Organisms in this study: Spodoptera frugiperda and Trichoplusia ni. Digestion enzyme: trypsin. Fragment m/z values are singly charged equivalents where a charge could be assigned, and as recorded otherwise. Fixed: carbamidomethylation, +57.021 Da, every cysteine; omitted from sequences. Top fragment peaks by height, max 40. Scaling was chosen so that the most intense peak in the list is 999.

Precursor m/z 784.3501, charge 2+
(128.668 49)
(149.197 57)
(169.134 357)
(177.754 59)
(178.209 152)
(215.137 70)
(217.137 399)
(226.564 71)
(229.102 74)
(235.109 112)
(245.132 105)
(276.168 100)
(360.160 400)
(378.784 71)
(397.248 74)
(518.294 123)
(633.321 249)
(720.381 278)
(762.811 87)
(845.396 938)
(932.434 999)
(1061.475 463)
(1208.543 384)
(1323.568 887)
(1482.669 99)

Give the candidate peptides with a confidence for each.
{"LMDFESPDDIETR": "almost certain"}

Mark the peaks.
276.17 -> y2; 518.29 -> y4; 633.32 -> y5; 845.40 -> y7; 932.43 -> y8; 1061.48 -> y9; 1208.54 -> y10; 1323.57 -> y11; 245.13 -> b2; 360.16 -> b3; 217.14 -> a2

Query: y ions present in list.
y2, y4, y5, y7, y8, y9, y10 and y11.

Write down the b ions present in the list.
b2 and b3.

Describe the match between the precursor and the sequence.
The calculated value is m/z 784.3509, and the resulting error is -1.0 ppm.

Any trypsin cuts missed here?
None.